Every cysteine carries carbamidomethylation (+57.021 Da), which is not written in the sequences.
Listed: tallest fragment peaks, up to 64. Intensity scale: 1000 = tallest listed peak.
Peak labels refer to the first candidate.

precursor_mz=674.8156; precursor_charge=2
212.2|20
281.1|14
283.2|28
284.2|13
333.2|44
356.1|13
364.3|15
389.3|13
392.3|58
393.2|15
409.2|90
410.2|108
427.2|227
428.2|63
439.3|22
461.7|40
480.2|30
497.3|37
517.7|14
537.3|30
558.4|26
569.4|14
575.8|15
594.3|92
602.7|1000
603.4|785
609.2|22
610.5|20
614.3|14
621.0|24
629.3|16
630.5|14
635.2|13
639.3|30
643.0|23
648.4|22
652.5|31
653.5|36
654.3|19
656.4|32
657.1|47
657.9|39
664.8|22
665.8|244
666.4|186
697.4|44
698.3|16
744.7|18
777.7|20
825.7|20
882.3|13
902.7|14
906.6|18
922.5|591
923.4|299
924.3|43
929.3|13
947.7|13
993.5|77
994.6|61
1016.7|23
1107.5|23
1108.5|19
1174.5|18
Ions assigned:
mz,ion
333.2,y3+ +SAR
480.2,y4+ +F
537.3,y5+ +G
697.4,y6+ +C
922.5,y8+ +PQ
461.7,y8++
993.5,y9+ +A
497.3,y9++
1107.5,y10+ +N
602.7,y11++ +P
427.2,b5+
1174.5,b12+
409.2,b5-H2O+
410.2,b5-NH3+
665.8,parent-H2O++
428.2,b5+ isotope
698.3,y6+ isotope
923.4,y8+ isotope
994.6,y9+ isotope
1108.5,y10+ isotope
Candidate: GSPNAPQCGFSAR
Confidence: very strong
Modified residues: only the fixed ones | Molecular formula: C55H85N19O19S | Precursor mass error: +13.1 ppm | Intensity explained: 61% | Cleavages seen: 9 of 12 | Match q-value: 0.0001

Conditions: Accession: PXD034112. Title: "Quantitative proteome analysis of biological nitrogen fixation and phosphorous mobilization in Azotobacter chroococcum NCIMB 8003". Label-free quantitative proteomics of the free-living diazotroph Azotobacter chroococcum grown under nitrogen-fixing (diazotrophic) and/or phosphorus-mobilizing conditions. Cells were sampled at matched growth and consumption rates to compare proteome changes between conditions. The dataset was later reanalysed to test how statistical methods affect functional enrichment. Sample details: organism: Azotobacter chroococcum; strain: NCIMB 8003; material: cells. Protease: trypsin. The fragmentation method was CID, and the measurements were made on Orbitrap Fusion. Fragment masses are of low resolution, good to about 0.5 m/z.